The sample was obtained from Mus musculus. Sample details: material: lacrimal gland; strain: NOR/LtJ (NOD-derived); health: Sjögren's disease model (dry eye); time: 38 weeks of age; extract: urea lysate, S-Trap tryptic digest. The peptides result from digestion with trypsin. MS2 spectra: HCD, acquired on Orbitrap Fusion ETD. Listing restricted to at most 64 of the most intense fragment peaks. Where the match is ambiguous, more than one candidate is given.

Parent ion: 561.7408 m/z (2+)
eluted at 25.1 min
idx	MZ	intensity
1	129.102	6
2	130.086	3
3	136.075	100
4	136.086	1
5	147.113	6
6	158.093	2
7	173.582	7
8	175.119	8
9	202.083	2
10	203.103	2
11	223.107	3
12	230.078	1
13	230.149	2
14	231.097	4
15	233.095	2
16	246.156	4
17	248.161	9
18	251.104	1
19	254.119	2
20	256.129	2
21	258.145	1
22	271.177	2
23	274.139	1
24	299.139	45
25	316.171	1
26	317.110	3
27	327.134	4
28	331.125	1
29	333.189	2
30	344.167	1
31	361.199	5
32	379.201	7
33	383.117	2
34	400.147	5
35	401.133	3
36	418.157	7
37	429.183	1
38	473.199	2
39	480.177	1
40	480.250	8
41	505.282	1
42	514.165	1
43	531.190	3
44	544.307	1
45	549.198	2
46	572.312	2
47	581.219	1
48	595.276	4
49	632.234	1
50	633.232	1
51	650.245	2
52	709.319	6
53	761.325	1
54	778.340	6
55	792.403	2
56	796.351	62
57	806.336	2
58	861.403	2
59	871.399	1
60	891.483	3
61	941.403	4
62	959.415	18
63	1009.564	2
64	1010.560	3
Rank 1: YYSNDTMTK [very high, 99%]
Theoretical neutral mass: 1121.4699 Da
Error: -2.6 ppm
Intensity explained: 77%
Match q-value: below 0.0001
Annotation: y1 147.11 | y2 248.16 | y3 379.20 | y4 480.25 | y5 595.28 | y6 709.32 | y7 796.35 | y8 959.42 | b2 327.13 | y1-H2O 129.10 | y1-NH3 130.09 | y2-H2O 230.15 | y7-H2O 778.34 | y8-H2O 941.40 | a2 299.14 | int SN 202.08 | int YS-CO 223.11 | int ND 230.08 | int TM 233.10 | int YS 251.10 | int SND 317.11 | int NDT 331.13 | int SNDT 418.16 | Imm-Y 136.08